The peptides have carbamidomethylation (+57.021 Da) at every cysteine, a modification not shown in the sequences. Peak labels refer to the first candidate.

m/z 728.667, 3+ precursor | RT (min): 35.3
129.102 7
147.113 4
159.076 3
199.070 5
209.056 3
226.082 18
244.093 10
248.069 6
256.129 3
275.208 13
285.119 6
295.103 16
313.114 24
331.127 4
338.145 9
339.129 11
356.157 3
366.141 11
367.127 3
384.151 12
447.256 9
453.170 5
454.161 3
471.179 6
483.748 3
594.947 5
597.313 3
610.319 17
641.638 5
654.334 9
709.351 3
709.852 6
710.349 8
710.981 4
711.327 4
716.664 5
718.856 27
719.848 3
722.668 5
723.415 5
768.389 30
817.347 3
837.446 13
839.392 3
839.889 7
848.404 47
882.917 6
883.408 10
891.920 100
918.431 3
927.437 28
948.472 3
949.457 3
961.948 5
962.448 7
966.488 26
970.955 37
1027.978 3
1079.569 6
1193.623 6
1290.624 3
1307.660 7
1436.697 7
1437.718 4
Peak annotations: 891.920 y15++, 848.404 y14++, 970.955 y17++, 768.389 y13++, 927.437 y16++, 718.856 y12++, 966.488 y8, 313.114 b3-H2O, 226.082 b2-H2O, 610.319 y5, 275.208 y2, 837.446 y7, 384.151 b4-H2O, 244.093 b2, 883.408 y15-NH3++, 654.334 y11++, 447.256 y4, 710.349 y12-H2O++ isotope, 962.448 y17-NH3++, 839.889 y14-NH3++, 129.102 y1-H2O, 1436.697 y12, 1307.660 y11, 1079.569 y9, 1193.623 y10, 248.069 internal SC, 709.852 y12-H2O++, 471.179 b5-H2O, 882.917 y15-H2O++, 961.948 y17-H2O++, 722.668 p-H2O+++, 331.127 b3, 147.113 y1, 1027.978 y18++, 597.313 y10++, 159.076 internal SA, 948.472 y8-H2O, 1290.624 y11-NH3, 483.748 y8++, 839.392 y14-H2O++, 918.431 y16-H2O++, 949.457 y8-NH3
Interpretation: ENSASCVENNIENIYGDKK
Conf.: 99%
Could also be: none found
Explained intensity: 83%; Bonds covered: 16 of 18; Stretches of unproven order: N13-I14, G16-D17

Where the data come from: Recorded for this sample: run type: standard. Precursors were fragmented using HCD. Material: synthetic peptides.